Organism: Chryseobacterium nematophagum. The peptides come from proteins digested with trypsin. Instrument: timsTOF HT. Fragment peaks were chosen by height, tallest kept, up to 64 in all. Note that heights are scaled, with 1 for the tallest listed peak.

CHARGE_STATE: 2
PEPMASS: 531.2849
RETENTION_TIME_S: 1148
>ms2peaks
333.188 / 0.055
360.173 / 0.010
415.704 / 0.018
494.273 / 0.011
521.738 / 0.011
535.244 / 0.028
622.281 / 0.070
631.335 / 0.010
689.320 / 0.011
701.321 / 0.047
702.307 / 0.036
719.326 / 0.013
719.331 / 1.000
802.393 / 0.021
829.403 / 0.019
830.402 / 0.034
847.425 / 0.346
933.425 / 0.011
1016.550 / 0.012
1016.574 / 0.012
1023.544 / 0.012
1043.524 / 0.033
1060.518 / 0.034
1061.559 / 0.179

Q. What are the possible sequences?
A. TIKPSSDGTR, 99%

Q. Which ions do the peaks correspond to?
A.
719.331: y7
847.425: y8
1061.559: precursor
622.281: y6
333.188: y3
701.321: y7-H2O
702.307: y7-NH3
830.402: y8-NH3
535.244: y5
829.403: y8-H2O
415.704: y8-NH3^2
360.173: y7^2

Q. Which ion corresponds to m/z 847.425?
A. m/z 847.425, ion y8, the last 8 residues (KPSSDGTR), charge 1+.